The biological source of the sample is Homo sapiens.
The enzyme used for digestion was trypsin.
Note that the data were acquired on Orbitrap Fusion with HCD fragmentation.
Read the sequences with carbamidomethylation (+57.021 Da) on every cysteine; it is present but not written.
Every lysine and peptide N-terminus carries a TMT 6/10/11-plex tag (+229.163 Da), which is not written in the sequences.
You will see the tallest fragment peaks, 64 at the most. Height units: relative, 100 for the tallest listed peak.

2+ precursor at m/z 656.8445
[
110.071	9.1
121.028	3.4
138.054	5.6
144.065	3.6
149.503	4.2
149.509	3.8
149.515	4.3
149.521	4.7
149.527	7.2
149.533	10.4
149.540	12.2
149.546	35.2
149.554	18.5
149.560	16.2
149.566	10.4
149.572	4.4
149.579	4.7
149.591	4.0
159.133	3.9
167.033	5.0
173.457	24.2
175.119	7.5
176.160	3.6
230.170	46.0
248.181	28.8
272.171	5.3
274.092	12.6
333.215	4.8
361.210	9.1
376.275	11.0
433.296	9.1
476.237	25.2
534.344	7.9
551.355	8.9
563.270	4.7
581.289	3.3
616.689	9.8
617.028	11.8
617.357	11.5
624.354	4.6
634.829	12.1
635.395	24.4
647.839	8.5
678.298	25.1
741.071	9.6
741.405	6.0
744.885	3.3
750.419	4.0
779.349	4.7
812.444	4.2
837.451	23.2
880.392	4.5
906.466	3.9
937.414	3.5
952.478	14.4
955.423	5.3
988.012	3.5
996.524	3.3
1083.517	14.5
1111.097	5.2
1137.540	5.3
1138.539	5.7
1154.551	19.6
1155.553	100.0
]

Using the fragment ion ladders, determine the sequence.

Charge 2+ and m/z 656.8445 put the neutral mass of the precursor at 1311.674 Da.

Series: y; read from: C-terminus; start: water plus a proton (19.018):
y1 376.275: +357.257 = K(+229.16)
y2 433.296: +57.021 = G
y3 534.344: +101.048 = T
y4 635.395: +101.051 = T
y5 750.419: +115.024 = D
y6 837.451: +87.032 = S
y7 952.478: +115.027 = D
From the end of the y ladder to the whole peptide (MH+): 360.20 = M with the terminal +229.16

The b ladder begins at 1.007 (a proton) and is read from the N-terminus:
b1 361.210: +360.203 = M with the terminal +229.16
b2 476.237: +115.027 = D
b3 563.270: +87.033 = S
b4 678.298: +115.028 = D
b5 779.349: +101.051 = T
b6 880.392: +101.043 = T
b7 937.414: +57.022 = G
Gap between the last b ion and the whole peptide (MH+, less water): 357.26 = K(+229.16)

Spectrum assigned to MDSDTTGK (calc. 1311.675 Da).

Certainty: 0.99
Marked peaks: whole tag 230.170 | a1 333.215 | b1 361.210 | y1 376.275 | y2 433.296 | b2 476.237 | y3 534.344 | b3 563.270 | y4 635.395 | prec-H2O^2 647.839 | b4 678.298 | y5 750.419 | b5 779.349 | y6 837.451 | b6 880.392 | b7 937.414 | y7 952.478